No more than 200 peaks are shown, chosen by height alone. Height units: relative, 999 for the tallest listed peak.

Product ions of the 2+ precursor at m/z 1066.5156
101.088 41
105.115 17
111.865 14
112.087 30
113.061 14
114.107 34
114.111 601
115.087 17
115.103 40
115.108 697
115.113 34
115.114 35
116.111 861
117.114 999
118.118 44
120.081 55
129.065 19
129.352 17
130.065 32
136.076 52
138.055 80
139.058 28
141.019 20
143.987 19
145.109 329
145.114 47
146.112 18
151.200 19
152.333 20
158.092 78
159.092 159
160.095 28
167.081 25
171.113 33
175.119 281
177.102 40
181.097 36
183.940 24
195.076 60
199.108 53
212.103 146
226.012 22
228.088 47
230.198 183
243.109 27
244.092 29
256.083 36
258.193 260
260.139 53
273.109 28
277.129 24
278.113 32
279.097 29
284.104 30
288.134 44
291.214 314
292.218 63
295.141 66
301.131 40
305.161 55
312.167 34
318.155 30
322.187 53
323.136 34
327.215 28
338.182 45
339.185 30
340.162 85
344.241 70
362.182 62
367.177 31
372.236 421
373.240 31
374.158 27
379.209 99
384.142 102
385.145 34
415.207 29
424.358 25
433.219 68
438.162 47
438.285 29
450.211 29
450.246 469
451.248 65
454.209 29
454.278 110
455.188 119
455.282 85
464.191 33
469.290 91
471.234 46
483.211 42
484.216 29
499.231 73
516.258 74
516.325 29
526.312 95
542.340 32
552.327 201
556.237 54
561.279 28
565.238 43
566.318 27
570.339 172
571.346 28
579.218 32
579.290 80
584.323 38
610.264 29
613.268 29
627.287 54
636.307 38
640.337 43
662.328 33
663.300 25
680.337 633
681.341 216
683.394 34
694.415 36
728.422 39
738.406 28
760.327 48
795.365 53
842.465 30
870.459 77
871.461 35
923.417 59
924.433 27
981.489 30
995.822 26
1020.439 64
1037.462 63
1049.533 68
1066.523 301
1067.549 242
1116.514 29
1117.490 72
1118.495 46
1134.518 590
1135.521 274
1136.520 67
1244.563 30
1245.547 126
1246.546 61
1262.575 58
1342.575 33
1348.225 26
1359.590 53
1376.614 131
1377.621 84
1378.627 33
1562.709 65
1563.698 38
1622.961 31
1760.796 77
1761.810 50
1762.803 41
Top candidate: (itraq4)-LNPTWNQPNQDTEAGFR
Estimated probability: 99%
Theoretical neutral mass: 2131.0205 Da | Precursor mass error: -1.8 ppm | Matched intensity: 77% | Source protein: MYG1 exonuclease (Myg1, Q9JK81) | Location: 201-217 | Organism: Mus musculus | Neutral mass: 2131.017 Da
Assigned peaks:
175.119: y1
322.187: y2
379.209: y3
450.246: y4
579.290: y5
680.337: y6
795.365: y7
923.417: y8
1037.462: y9
1134.518: y10
1262.575: y11
1376.614: y12
1562.709: y13
1760.796: y15
258.193: b1
372.236: b2
469.290: b3
570.339: b4
870.459: b6
158.092: y1-NH3
305.161: y2-NH3
362.182: y3-NH3
433.219: y4-NH3
561.279: y5-H2O
662.328: y6-H2O
1020.439: y9-NH3
1116.514: y10-H2O
1117.490: y10-NH3
1244.563: y11-H2O
1245.547: y11-NH3
1359.590: y12-NH3
552.327: b4-H2O
738.406: b5-H2O
981.489: b7-NH3
230.198: a1
344.241: a2
542.340: a4
842.465: a6
1066.523: precursor 2+
129.065: int(AG)
171.113: int(PT-CO)
181.097: int(PT-H2O)
199.108: int(PT)
212.103: int(NP)
243.109: int(NQ)
244.092: int(QD)
260.139: int(TW-CO)
288.134: int(TW)
301.131: int(WN)
340.162: int(NQP)
455.188: int(PNQD)
499.231: int(NPTW)
556.237: int(PNQDT)
627.287: int(PTWNQ)
112.087: imm(R-NH3)
120.081: imm(F)
159.092: imm(W)
145.109: cleaved tag
114.107: tag reporter
114.111: tag reporter
115.103: tag reporter
115.108: tag reporter
115.113: tag reporter
115.114: tag reporter
116.111: tag reporter
117.114: tag reporter
118.118: tag reporter 13C
146.112: cleaved tag 13C
160.095: imm(W) 13C
373.240: b2 13C
451.248: y4 13C
571.346: b4 13C
681.341: y6 13C
871.461: b6 13C
1118.495: y10-NH3 13C
1135.521: y10 13C
1136.520: y10 13C2
1246.546: y11-NH3 13C
1377.621: y12 13C
1378.627: y12 13C2
1761.810: y15 13C
1762.803: y15 13C2

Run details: Taxonomy: Mus musculus. Recorded for this sample: material: sperm; itraq mix: Cmtm4 knockout and wild type. Proteins were subjected to digestion with trypsin. Source instrument: Q Exactive.